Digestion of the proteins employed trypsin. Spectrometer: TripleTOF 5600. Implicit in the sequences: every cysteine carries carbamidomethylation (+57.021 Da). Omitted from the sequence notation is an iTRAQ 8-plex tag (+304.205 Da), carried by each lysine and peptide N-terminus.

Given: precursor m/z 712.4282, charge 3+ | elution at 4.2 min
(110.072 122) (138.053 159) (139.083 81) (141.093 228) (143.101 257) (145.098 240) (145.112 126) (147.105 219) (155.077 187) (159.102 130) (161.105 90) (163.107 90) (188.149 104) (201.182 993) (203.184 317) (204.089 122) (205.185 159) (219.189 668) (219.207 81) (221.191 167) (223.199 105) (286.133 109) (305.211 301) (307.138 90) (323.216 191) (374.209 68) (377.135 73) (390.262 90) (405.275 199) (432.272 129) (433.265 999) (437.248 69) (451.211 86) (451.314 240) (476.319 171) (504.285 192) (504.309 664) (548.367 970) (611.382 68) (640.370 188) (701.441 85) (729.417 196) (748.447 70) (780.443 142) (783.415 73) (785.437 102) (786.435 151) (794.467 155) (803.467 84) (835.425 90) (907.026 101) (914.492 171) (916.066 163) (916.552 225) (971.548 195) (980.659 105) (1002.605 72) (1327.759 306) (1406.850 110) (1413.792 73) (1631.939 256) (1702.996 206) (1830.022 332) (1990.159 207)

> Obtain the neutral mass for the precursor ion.
With 1.00728 as the proton mass, (m/z − 1.00728) × 3 = 2134.263 Da.

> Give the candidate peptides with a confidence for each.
{"QAPGAGQGPSKPK": "99%"}

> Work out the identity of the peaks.
451.314 is y1 | 548.367 is y2 | 980.659 is y3 | 611.382 is y6²⁺ | 1406.850 is y8 | 1631.939 is y11 | 1702.996 is y12 | 433.265 is b1 | 504.309 is b2 | 729.417 is b5 | 786.435 is b6 | 914.492 is b7 | 794.467 is b11²⁺ | 640.370 is b4-H2O | 785.437 is b11-H2O²⁺ | 405.275 is a1 | 476.319 is a2 | 305.211 is whole tag